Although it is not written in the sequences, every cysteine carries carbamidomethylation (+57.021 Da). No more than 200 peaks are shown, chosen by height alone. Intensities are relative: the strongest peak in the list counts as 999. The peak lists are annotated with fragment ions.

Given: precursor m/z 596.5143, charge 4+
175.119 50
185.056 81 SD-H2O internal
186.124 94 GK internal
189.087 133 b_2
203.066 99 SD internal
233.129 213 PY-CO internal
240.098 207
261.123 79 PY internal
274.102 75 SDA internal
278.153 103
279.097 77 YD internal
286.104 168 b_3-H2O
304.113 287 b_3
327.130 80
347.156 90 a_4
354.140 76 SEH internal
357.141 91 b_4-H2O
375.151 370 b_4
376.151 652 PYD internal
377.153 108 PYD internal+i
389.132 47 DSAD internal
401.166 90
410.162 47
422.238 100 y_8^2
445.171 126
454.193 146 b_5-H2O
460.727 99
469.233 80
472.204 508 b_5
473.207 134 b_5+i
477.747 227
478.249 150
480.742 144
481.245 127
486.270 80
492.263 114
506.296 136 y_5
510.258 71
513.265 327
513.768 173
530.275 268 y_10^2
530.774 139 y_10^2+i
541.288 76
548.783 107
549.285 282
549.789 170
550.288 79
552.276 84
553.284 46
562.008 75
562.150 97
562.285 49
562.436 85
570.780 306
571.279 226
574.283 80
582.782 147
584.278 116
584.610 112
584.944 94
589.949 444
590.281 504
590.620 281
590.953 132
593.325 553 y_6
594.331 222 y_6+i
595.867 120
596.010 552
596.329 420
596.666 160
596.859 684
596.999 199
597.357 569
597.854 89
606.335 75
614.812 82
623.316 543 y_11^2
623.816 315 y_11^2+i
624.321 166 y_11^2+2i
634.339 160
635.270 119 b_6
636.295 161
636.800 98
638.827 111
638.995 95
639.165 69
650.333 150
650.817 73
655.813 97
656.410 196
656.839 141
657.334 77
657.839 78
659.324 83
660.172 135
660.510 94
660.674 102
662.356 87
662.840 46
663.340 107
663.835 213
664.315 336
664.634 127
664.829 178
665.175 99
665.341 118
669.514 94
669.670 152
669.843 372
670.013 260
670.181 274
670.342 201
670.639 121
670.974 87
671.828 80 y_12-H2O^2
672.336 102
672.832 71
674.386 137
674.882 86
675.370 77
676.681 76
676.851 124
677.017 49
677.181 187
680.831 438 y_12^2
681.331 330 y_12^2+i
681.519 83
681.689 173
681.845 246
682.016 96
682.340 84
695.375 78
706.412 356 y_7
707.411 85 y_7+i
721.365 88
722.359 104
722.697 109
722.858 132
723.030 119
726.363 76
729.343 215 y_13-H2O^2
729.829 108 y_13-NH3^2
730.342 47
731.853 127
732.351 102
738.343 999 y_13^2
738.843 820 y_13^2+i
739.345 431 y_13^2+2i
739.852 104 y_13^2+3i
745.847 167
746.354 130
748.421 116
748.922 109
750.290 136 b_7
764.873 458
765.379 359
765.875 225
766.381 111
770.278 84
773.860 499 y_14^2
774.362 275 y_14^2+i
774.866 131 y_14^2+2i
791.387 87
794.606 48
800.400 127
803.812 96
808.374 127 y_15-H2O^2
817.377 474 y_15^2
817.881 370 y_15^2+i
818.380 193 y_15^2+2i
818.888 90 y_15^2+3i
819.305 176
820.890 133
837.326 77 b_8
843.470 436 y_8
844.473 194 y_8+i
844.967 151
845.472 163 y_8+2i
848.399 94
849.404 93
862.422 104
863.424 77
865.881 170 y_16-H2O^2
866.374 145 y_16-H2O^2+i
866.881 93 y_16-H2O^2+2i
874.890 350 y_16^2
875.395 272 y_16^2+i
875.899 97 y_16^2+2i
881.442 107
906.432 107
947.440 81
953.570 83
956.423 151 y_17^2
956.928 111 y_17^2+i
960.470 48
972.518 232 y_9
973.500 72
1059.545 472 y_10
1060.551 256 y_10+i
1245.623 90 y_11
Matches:
* TSDAPYDSADDWSEHISSSGKK, 99%
Mods: none | Molecular formula: C100H147N27O41 | Matched intensity: 44% | Protein match: WW domain-containing adapter protein with coiled-coil (WAC, Q9BTA9) | Protein's organism: Homo sapiens | Neutral mass: 2382.028 Da

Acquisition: Biological source: Homo sapiens. Cleavage enzyme: trypsin. The spectra were recorded with HCD fragmentation.